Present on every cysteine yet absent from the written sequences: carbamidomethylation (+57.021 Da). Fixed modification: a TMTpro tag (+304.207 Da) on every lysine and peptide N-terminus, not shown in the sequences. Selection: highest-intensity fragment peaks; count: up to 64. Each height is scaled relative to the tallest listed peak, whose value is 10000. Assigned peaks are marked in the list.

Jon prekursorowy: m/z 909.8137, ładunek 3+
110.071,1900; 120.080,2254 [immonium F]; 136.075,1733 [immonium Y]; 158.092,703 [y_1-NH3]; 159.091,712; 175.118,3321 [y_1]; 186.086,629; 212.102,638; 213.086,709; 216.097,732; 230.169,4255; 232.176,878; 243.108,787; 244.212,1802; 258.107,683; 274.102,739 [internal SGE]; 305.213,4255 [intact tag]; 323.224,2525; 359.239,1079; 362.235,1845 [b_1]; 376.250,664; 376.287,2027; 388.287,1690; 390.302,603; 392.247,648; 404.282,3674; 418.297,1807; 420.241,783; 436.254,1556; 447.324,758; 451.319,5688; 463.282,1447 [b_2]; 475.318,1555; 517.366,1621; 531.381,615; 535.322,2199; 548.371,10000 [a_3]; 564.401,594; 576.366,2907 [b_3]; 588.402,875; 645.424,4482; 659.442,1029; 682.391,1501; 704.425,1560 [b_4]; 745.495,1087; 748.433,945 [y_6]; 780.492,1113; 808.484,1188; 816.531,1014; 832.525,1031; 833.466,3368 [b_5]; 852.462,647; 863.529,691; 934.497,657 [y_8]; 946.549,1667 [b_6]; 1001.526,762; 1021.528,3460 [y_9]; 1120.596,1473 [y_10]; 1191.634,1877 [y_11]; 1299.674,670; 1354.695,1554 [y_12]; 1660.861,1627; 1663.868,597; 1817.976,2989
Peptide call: GTIQELGQNQYAVSGEIFVVDR (very high)
Molecular formula: C114[13C]7H192N30[15N]2O39; Monoisotopic mass: 2726.4200 Da; Share of listed intensity explained: 41%; Backbone bonds with an ion: 13 of 21; Precursor neutral mass: 2726.419 Da

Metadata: The analysed material came from Mus musculus. Conditions of this sample: material: chondrocytes; extract: total protein (unenriched); fraction: 11. enzyme=trypsin. The measurements were made on Orbitrap Fusion Lumos.